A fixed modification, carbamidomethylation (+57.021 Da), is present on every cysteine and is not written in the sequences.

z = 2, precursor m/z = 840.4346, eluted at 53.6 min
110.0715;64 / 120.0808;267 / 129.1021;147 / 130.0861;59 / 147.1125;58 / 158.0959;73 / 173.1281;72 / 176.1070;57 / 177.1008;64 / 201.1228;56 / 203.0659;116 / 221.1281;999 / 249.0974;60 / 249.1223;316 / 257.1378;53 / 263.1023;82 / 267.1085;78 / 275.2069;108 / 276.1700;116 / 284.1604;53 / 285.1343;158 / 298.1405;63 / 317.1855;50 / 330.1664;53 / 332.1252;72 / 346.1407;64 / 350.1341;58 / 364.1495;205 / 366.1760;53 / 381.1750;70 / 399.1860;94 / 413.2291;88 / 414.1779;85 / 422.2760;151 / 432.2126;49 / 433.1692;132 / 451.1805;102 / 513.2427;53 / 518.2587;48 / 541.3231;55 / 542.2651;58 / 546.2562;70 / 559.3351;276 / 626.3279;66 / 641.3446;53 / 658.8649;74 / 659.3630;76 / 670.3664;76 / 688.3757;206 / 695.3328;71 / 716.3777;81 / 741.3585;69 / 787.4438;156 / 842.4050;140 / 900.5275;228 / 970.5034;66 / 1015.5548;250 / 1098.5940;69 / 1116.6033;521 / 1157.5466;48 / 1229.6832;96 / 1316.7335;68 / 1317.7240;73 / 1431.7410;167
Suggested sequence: TFDSLTDLVEHFKK [99%]
Calculated monoisotopic mass: 1678.8566 Da
Precursor error: -1.2 ppm
Matched intensity: 83%
Cleavages seen: 12 of 13
Protein: Tyrosine-protein phosphatase non-receptor type 6 (PTPN6, P29350)
Residues: 183-196
Precursor neutral mass: 1678.855 Da
Order not fixed by the main ion series: T1-F2
Matched peaks:
110.0715	imm. H
120.0808	imm. F
129.1021	y1-H2O
130.0861	y1-NH3
147.1125	y1
173.1281	int. SL-CO
201.1228	int. SL
203.0659	int. DS
221.1281	a2
249.0974	int. EH-H2O
249.1223	b2
257.1378	int. HF-CO
263.1023	int. FD
267.1085	int. EH
275.2069	y2
276.1700	int. FK
285.1343	int. HF
330.1664	int. LTD
332.1252	int. FDS-H2O
346.1407	b3-H2O
350.1341	int. FDS
364.1495	b3
366.1760	int. VEH
413.2291	int. HFK
414.1779	int. EHF
422.2760	y3
433.1692	b4-H2O
451.1805	b4
513.2427	int. VEHF
541.3231	y4-H2O
546.2562	b5-H2O
559.3351	y4
658.8649	y11^2
659.3630	y11^2+i
670.3664	y5-H2O
688.3757	y5
716.3777	y12^2
787.4438	y6
900.5275	y7
1015.5548	y8
1098.5940	y9-H2O
1116.6033	y9
1229.6832	y10
1431.7410	y12

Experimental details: Sample from Homo sapiens. Precursors were fragmented using HCD.